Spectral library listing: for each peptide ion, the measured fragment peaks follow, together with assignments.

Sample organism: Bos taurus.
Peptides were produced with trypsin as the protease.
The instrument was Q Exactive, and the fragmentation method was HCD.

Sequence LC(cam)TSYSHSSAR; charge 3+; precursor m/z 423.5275
141.066[17] (SA-H2O internal)
147.114[18]
156.021[16]
159.077[41] (SA internal)
171.077[17]
173.130[17]
175.119[57] (y1+)
185.056[21]
187.071[29]
189.070[14]
216.647[96]
216.674[67]
234.089[19] (C(cam)T-CO internal)
246.127[23] (a2+)
257.096[19]
262.087[20] (C(cam)T internal)
274.122[19] (b2+)
279.143[32] (y5++)
302.597[17]
303.973[30]
322.658[16] (y6++)
331.106[25]
333.188[15] (y3+)
383.215[22]
387.275[20]
404.188[22] (y7++)
414.715[20]
420.221[68] (y4+)
430.267[36]
447.706[34] (y8++)
448.877[26]
489.225[25] (y9-H2O++)
498.230[96] (y9++)
512.725[22]
523.737[44]
557.280[65] (y5+)
558.317[15]
569.730[24] (y10-NH3++)
578.243[54] (y10++)
617.315[23]
644.312[100] (y6+)
659.370[47]
727.315[20]
807.369[32] (y7+)
894.409[60] (y8+)
Confidence: 99%

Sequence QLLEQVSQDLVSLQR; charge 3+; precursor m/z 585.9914
143.118[98]
147.113[7]
157.134[6]
171.113[43]
175.119[41] (y1+)
185.128[5]
185.165[8]
197.128[7]
199.180[41]
201.123[15]
213.159[6]
214.155[6] (a2+)
216.098[10]
219.149[36]
227.175[39]
229.119[10]
242.151[9] (b2+)
243.134[10]
244.093[8]
247.144[11]
258.108[8]
273.160[7]
274.187[53]
286.151[6] (y2-NH3+)
303.178[9] (y2+)
304.000[12]
314.099[9]
316.174[7]
318.182[19]
331.125[25] (SQD internal)
338.209[6] (b3-NH3+)
340.258[6]
355.234[8] (b3+)
362.172[8]
371.191[11] (LEQ internal)
385.218[14]
390.717[7]
403.230[36]
414.664[5]
416.262[12] (y3+)
464.761[6]
467.253[7] (b4-NH3+)
469.202[7]
469.704[24]
471.202[5]
484.277[8] (b4+)
491.713[8]
501.230[7]
503.294[100] (y4+)
518.256[89]
525.221[7]
540.258[11]
588.197[9]
594.325[12] (b5-H2O+)
595.313[7] (b5-NH3+)
602.362[90] (y5+)
612.334[22] (b5+)
631.340[93]
648.281[5]
653.348[10]
657.208[6]
670.289[6]
693.392[9] (b6-H2O+)
694.377[15] (b6-NH3+)
698.275[11]
699.278[19]
701.282[13]
711.407[19] (b6+)
715.447[28] (y6+)
716.810[6]
725.823[8]
730.409[30]
743.422[8]
759.425[7]
760.428[14]
771.353[7]
772.849[8]
780.433[7]
784.356[6]
793.868[5]
798.435[8] (b7+)
800.398[6]
828.322[8]
830.317[10]
830.471[55] (y7+)
831.301[5]
831.466[64]
884.490[22]
913.504[6]
926.397[5]
928.507[14]
937.393[10]
943.543[15]
944.550[56]
958.525[12] (y8+)
1010.412[8]
1023.509[10] (b9-H2O+)
1041.524[19] (b9+)
1045.564[10] (y9+)
1057.626[9]
Confidence: 99%